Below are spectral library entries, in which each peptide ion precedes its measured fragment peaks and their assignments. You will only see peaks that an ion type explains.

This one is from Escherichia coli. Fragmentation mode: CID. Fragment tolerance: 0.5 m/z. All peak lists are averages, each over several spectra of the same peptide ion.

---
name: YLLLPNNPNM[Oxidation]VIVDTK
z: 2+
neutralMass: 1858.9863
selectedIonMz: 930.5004
peaks:
  277.1: 46  # b(2)
  345.2: 51  # y(3)-18
  363.2: 50  # y(3)
  390.2: 138  # b(3)
  391.2: 29  # b(3) iso1
  462.3: 68  # y(4)
  475.3: 73  # a(4)
  503.2: 86  # b(4)
  504.2: 21  # b(4) iso1
  575.4: 50  # y(5)
  674.4: 21  # y(6)
  679.6: 653  # y(12)(2+)
  736.2: 399  # y(13)(2+)
  792.6: 73  # y(14)(2+)
  811.4: 44  # b(7)-17
  812.5: 21  # b(7)-17 iso1
  828.4: 38  # b(7)
  1032.4: 150  # y(9)
  1033.4: 75  # y(9) iso1
  1146.5: 65  # y(10)
  1147.5: 35  # y(10) iso1
  1260.5: 21  # y(11)
  1285.4: 24  # b(11)
  1339.6: 25  # y(12)-18
  1340.6: 40  # y(12)-17
  1357.6: 999  # y(12)
  1358.7: 611  # y(12) iso1
  1381.6: 22  # b(12)-17
  1398.7: 56  # b(12)
  1399.6: 37  # b(12) iso1
  1470.7: 33  # y(13)
  1471.7: 24  # y(13) iso1
  1497.6: 55  # b(13)
  1498.7: 40  # b(13) iso1
  1612.7: 56  # b(14)
  1613.7: 46  # b(14) iso1
Conf.: 99%